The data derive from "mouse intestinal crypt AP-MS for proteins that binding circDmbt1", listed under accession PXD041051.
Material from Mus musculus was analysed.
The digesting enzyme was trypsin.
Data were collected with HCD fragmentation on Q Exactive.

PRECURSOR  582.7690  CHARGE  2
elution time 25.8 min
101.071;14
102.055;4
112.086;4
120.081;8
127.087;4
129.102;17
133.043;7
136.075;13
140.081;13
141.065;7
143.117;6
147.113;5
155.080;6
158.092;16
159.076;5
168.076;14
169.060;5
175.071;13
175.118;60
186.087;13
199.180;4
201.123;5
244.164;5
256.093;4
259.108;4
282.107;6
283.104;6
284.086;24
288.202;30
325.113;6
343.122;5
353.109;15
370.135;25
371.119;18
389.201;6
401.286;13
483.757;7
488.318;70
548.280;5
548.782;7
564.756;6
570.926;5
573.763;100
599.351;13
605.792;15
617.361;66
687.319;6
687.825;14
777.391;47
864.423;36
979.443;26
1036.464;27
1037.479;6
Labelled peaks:
ion	m/z
a1	101.071
immonium E	102.055
immonium R-NH3	112.086
immonium C(cam)	133.043
a2	158.092
b2-H2O	168.076
b2-NH3	169.060
y1	175.118
b2	186.087
int(SI)	201.123
b3-H2O	283.104
b3-NH3	284.086
y2	288.202
b4-H2O	370.135
b4-NH3	371.119
y6++	389.201
y3	401.286
y4	488.318
precursor-H2O++	573.763
y5-H2O	599.351
y5	617.361
y6	777.391
y7	864.423
y8	979.443
y9	1036.464
Best candidate: QGDSC[+57.0215]ESIIR (99%)
Mods: carbamidomethylation on C5
Calculated mass: 1163.5241 Da
Backbone bonds with an ion: 9 of 9
Organism: Mus musculus
Neutral mass: 1163.523 Da
Stretches of unproven order: none